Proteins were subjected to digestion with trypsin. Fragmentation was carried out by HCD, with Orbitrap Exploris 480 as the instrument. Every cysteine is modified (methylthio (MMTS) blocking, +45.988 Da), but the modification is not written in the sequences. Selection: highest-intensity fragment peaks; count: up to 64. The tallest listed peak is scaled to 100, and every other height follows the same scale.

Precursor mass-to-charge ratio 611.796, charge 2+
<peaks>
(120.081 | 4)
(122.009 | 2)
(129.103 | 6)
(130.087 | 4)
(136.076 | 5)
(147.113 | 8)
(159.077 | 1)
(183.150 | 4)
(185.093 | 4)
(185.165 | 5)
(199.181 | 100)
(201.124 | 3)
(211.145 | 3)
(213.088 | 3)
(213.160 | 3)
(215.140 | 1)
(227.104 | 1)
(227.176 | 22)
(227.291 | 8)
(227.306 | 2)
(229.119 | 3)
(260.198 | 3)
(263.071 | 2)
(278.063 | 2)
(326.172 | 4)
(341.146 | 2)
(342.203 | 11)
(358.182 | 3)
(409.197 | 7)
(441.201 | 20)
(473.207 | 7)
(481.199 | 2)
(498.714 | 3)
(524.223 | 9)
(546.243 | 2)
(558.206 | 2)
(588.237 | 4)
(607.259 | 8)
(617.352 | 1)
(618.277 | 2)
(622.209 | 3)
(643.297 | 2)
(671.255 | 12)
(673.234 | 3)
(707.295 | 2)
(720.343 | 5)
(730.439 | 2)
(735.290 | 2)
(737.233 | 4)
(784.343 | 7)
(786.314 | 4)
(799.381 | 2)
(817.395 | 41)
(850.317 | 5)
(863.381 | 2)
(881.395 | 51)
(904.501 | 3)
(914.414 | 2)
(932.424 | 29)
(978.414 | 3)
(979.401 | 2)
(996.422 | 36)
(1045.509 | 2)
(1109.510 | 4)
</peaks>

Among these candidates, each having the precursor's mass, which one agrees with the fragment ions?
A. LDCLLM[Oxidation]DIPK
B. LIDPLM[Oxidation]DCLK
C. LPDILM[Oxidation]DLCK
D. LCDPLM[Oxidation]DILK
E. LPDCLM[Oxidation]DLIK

(B)
The number of matched b and y ions is 3 for A, 13 for B, 8 for C, 5 for D and 7 for E.

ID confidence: 99%
Fragment annotation:
y1-H2O: 129.103
y1-NH3: 130.087
y1: 147.113
int(PL-CO): 183.150
int(DP-CO): 185.093
a2: 199.181
int(ID-CO): 201.124
int(PL): 211.145
int(DP): 213.088
b2: 227.176
int(ID): 229.119
y2: 260.198
int(M[Oxidation]D): 263.071
int(IDP): 326.172
b3: 342.203
int(PLM[Oxidation]): 358.182
y3: 409.197
y7^2+: 441.201
int(DPLM[Oxidation]): 473.207
y8^2+: 498.714
y4: 524.223
y5-CH4SO: 607.259
int(PLM[Oxidation]DC): 622.209
y5: 671.255
y6-CH4SO: 720.343
int(PLM[Oxidation]DCL): 735.290
y6: 784.343
y7-CH4SO: 817.395
y7-H2O: 863.381
y7: 881.395
y8-CH4SO: 932.424
y8-H2O: 978.414
y8-NH3: 979.401
y8: 996.422
y9-CH4SO: 1045.509
y9: 1109.510